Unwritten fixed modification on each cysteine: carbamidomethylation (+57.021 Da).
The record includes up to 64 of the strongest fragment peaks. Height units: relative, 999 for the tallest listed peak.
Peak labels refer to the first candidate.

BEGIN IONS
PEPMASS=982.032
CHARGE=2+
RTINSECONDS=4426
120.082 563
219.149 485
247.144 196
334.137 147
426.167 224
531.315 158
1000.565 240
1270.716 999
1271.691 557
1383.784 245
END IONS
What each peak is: 120.082 [immonium F], 219.149 [a2], 247.144 [b2], 334.137 [int ADF], 531.315 [y5], 1000.565 [y9], 1270.716 [y12], 1383.784 [y13]
Candidate: FVADFIGNVNIIEGEVVK
Est. probability: 0.90
Not ruled out: none found
PTMs: none | Monoisotopic mass: 1962.0462 Da | Explained intensity: 80% | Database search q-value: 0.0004 | Observed mass: 1962.049 Da | Residues whose order the peaks leave open: F1-V2, A3-F5, G7-V9, N10-E13, G14-K18

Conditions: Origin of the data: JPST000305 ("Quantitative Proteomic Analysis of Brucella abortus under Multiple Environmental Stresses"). Sample from Brucella abortus. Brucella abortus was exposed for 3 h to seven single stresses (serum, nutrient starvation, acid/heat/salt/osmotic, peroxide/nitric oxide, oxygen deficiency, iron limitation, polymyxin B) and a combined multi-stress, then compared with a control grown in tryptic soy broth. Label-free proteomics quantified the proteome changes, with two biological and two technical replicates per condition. Sample details: strain: 104-M; material: cells. The sample was digested using trypsin. Instrument | Q Exactive.